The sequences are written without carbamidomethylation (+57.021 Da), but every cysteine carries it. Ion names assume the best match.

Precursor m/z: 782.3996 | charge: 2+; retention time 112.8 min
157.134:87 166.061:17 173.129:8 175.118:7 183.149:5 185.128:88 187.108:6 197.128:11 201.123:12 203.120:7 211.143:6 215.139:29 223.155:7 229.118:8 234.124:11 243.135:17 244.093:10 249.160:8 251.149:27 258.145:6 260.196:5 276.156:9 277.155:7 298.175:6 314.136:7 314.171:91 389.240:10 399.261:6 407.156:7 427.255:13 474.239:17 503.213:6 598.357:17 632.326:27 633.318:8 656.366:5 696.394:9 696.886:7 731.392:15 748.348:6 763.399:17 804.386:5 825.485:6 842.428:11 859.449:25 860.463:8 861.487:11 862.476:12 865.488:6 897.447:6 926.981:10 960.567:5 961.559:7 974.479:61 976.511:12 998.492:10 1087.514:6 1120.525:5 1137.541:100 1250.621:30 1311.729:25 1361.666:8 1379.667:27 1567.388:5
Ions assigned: 276.156 (y2 +EK), 389.240 (y3 +L), 632.326 (y5 +NE), 731.392 (y6 +V), 859.449 (y7 +Q), 974.479 (y8 +D), 1137.541 (y9 +Y), 1250.621 (y10 +I), 1379.667 (y11 +E), 185.128 (b2 +AI), 314.171 (b3 +E), 427.255 (b4 +I), 258.145 (y2-18), 842.428 (y7-17), 1120.525 (y9-17), 1361.666 (y11-18), 157.134 (a2), 399.261 (a4), 215.139 (int. IE-28), 243.135 (int. IE), 244.093 (int. DQ), 249.160 (int. IY-28), 277.155 (int. IY), 407.156 (int. YDQ)
Best hit: AIEIYDQVNELEK
Certainty: 99%
Not ruled out: -
Mods: none
Elemental formula: C69H110N16O25
Bonds covered: 9 of 12
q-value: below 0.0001
Source protein: Flagellar protein FliS (fliS, O67806)
Precursor neutral mass: 1562.785 Da

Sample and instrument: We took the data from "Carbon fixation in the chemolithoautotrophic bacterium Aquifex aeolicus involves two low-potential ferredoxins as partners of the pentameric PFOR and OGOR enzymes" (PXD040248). Species sampled: Aquifex aeolicus. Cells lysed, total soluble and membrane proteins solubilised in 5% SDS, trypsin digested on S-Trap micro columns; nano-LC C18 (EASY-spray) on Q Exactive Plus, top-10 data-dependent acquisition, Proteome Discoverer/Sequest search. The sample: strain: VF5; material: cells; medium: SME mineral medium with thiosulfate under H2/CO2; time: late exponential phase; extract: total protein extract (5% SDS), S-Trap digestion. The protein sample was treated with trypsin for digestion. Fragmented by HCD.